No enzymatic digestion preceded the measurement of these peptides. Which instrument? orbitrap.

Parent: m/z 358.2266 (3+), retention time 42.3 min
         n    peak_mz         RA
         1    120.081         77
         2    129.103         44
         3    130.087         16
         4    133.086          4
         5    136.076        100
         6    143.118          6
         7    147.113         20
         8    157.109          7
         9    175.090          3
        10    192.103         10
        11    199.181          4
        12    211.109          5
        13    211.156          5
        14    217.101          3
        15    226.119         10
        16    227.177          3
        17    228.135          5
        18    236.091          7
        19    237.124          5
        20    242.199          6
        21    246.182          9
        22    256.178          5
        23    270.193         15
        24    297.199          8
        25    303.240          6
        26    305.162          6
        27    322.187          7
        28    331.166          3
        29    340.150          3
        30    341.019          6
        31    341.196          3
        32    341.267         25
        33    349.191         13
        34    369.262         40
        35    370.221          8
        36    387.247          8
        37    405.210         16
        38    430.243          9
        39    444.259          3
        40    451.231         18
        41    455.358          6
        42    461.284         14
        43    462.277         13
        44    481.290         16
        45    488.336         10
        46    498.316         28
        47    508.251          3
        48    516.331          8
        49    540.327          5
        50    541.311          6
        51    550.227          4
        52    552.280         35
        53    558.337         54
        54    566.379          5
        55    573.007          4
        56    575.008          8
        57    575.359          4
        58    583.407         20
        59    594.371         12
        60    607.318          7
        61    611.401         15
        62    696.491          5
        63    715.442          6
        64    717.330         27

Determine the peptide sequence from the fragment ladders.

The 3+ precursor ion, m/z 358.2266, has neutral mass 1071.658 Da.

y ladder, read from the C-terminal end, beginning with water plus a proton (19.018):
y1 147.113: +128.095 = K
y2 246.182: +99.069 = V
y3 349.191: +103.009 = C
y4 462.277: +113.086 = L/I
y5 575.359: +113.082 = L/I
What is left from the last y ion to MH+: 497.31 = a gap, left open

Take a proton (1.007) as the start and read the b series from the N-terminus:
b2 256.178: +255.171 = a gap that may be R + V (this step gives no order)
b3 370.221: +114.043 = N
b4 498.316: +128.095 = K
b5 611.401: +113.085 = L/I

Sequence with mass gaps: {255.171}NKLLCVK. L is written for L/I.

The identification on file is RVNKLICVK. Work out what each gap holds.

Gap 255.171 -> RV (255.170)
Peptide mass: 1071.659 Da (calculated).

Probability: 0.99
Annotated peaks:
mz,ion
120.081,b2-NH3²⁺
129.103,y1-H2O
130.087,y1-NH3
147.113,y1
246.182,y2
256.178,b2
297.199,b5-H2O²⁺
349.191,y3
370.221,b3
462.277,y4
481.290,b4-NH3
498.316,b4
558.337,y5-NH3
575.359,y5
583.407,a5
594.371,b5-NH3
611.401,b5